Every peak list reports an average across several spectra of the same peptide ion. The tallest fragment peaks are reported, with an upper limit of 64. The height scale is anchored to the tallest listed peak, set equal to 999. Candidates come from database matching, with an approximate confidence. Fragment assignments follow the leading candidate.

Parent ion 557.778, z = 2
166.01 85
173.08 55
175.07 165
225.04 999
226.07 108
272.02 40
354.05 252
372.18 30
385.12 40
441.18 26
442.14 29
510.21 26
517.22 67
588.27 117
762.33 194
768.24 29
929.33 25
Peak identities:
175.07  y1+
225.04  b2+
354.05  b3+
441.18  b4+
372.18  y7-H2O++
Top hit: SHESDSLALR (90%)
Intensity explained: 64% | Bonds covered: 4 of 9 | Order not fixed by the main ion series: S1-H2, D5-L9

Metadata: Species: Zea mays. Fragmentation technique: HCD. Fragment m/z values are accurate only to about 0.5.